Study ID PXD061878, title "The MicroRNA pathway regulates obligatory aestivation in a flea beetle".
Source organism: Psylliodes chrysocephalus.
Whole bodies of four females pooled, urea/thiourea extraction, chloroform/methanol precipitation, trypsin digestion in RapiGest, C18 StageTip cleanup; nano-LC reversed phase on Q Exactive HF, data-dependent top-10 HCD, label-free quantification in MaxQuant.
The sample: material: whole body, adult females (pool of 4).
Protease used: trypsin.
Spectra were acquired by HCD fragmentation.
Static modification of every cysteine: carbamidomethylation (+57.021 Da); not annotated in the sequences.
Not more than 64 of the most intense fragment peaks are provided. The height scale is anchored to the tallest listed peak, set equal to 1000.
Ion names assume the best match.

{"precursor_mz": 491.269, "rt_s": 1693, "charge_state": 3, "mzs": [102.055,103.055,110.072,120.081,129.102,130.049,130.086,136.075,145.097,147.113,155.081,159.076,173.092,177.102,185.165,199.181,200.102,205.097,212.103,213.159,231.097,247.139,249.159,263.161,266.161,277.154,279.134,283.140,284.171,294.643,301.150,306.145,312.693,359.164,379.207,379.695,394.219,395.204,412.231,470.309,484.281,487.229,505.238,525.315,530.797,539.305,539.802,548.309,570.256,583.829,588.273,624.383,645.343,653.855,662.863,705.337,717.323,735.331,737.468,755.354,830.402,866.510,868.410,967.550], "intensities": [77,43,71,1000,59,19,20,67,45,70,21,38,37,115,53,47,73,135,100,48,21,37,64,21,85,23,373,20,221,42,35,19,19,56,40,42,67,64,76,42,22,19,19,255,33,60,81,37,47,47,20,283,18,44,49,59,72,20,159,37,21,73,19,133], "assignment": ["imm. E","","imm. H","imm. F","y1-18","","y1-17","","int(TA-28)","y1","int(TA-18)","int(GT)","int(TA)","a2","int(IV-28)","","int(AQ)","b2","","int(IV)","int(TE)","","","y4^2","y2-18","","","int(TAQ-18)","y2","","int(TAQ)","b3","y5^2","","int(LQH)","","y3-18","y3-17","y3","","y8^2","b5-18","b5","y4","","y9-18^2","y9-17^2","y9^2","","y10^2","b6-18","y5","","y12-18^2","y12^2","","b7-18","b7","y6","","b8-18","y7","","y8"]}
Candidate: FGTAQTEIVLQHK
Match probability: 99%
Elemental formula: C66H106N18O20
Calculated mass: 1470.7831 Da
Explained intensity: 77%
Backbone bonds with an ion: 12 of 12
From protein: UDP-glucuronosyltransferase (PSYICH_LOCUS7315, A0A9P0CNW4)
Location: 103-115
Taxon: Psylliodes chrysocephalus
Precursor neutral mass: 1470.785 Da
Residues the ladder does not order: none